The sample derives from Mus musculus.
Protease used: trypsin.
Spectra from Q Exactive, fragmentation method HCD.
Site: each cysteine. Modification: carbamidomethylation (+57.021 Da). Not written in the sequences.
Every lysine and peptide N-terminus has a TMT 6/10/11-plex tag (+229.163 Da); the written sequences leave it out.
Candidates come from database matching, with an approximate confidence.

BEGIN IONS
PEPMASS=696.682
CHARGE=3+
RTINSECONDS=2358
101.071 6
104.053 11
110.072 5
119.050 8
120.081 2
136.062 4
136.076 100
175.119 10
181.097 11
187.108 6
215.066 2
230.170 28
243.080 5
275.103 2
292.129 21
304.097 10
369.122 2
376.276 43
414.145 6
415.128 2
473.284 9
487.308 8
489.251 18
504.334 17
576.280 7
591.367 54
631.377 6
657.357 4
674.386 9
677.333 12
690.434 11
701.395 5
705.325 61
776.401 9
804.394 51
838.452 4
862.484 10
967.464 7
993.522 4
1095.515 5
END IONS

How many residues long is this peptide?
The peptide is 15 residues long.

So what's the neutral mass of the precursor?
The calculation (m/z − 1.00728) × 3 returns 2087.024 Da.

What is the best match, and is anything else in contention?
1) SGDSEVYQMGDVSQK (prob. 99%)

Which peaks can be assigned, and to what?
101.071 -> immonium Q, 104.053 -> immonium M, 136.076 -> immonium Y, 187.108 -> internal-VS, 230.170 -> tag ion, 292.129 -> internal-YQ, 304.097 -> internal-MGD, 376.276 -> y1, 487.308 -> y2-NH3, 489.251 -> b3, 504.334 -> y2, 576.280 -> b4, 591.367 -> y3, 677.333 -> a5, 690.434 -> y4, 705.325 -> b5, 776.401 -> a6, 804.394 -> b6, 862.484 -> y6, 967.464 -> b7, 993.522 -> y7, 1095.515 -> b8

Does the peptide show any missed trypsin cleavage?
None present.

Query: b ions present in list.
b3, b4, b5, b6, b7 and b8.

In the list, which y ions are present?
y1, y2, y3, y4, y6 and y7.

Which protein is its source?
Single-stranded DNA-binding protein, mitochondrial (Ssbp1, Q9CYR0), residues 67 to 81.